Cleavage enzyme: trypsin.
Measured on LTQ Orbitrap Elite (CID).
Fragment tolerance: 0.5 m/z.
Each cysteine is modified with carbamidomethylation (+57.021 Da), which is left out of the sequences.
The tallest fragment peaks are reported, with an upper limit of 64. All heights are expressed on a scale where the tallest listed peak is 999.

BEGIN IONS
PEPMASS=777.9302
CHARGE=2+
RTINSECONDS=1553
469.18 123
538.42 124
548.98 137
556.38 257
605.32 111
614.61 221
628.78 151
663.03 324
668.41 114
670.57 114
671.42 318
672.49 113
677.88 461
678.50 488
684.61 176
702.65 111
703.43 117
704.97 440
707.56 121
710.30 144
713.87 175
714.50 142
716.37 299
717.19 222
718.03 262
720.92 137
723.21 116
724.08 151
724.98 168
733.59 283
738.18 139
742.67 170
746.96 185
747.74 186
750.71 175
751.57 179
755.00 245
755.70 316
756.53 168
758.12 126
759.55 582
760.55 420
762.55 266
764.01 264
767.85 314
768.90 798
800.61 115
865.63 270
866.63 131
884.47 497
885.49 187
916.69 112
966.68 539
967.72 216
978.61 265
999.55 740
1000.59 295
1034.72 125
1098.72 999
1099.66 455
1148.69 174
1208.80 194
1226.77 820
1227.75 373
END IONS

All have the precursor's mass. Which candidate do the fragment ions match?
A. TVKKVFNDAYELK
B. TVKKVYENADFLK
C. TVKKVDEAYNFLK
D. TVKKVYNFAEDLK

Answer: C, TVKKVDEAYNFLK.

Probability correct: 99%
Annotation: 538.42 = b5-H2O, 556.38 = b5, 671.42 = b6, 672.49 = b6 iso1, 677.88 = y11++, 684.61 = y5, 704.97 = b12++, 755.70 = y6, 756.53 = y6 iso1, 768.90 = precursor-H2O++, 800.61 = b7, 884.47 = y7, 885.49 = y7 iso1, 999.55 = y8, 1000.59 = y8 iso1, 1034.72 = b9, 1098.72 = y9, 1099.66 = y9 iso1, 1148.69 = b10, 1226.77 = y10, 1227.75 = y10 iso1